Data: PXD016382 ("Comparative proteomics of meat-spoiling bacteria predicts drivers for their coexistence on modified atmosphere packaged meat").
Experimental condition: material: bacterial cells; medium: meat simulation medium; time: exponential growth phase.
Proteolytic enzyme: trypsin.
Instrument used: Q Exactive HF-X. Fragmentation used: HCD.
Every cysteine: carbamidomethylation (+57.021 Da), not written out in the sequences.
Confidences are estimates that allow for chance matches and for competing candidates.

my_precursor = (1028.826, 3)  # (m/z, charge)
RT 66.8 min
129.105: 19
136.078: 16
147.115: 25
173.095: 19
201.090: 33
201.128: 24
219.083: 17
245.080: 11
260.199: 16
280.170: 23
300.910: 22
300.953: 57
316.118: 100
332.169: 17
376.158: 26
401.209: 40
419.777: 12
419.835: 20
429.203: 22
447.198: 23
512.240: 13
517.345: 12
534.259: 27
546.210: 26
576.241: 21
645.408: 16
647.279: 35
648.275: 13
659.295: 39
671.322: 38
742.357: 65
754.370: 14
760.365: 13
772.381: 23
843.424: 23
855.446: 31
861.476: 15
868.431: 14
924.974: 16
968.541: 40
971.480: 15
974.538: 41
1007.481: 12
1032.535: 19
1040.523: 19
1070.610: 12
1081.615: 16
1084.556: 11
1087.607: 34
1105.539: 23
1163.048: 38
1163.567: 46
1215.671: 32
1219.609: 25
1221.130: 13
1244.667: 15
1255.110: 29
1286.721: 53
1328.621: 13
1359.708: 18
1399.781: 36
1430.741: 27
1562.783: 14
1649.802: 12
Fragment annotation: 147.115 is y1 +K | 534.259 is y5 | 671.322 is y6 +H | 742.357 is y7 +A | 855.446 is y8 +I | 1081.615 is y10 +IL | 1359.708 is y12 +DY | 1430.741 is y13 +A | 868.431 is y16^2+ +SSM | 924.974 is y17^2+ +L | 1105.539 is y20^2+ +MTE | 1163.048 is y21^2+ +D | 1219.609 is y22^2+ +L | 1255.110 is y23^2+ +A | 201.090 is b2 +AE | 316.118 is b3 +D | 429.203 is b4 +I | 576.241 is b5 +M(ox) | 647.279 is b6 +A | 760.365 is b7 +L | 129.105 is y1-H2O | 512.240 is b5-CH4SO | 173.095 is a2 | 401.209 is a4 | 201.128 is LS internal | 219.083 is M(ox)A internal | 245.080 is ED internal | 332.169 is IM(ox)A internal | 376.158 is DIM(ox) internal | 447.198 is DIM(ox)A internal | 136.078 is immonium Y
What it could be:
- AEDIM(ox)ALDMTELSSMADYILIAHGNSEK	confident, 99%
PTMs: oxidation on M5
Theoretical neutral mass: 3083.4137 Da
Share of listed intensity explained: 52%
Bond coverage: 17 of 27
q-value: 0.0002
Protein match: Ribosomal silencing factor RsfS (rsfS, A0A2X0QDF1)
Species: Brochothrix thermosphacta
Observed mass: 3083.456 Da
Residues whose order the peaks leave open: A1-E2, M9-E11, S13-M15, D17-Y18, G24-E27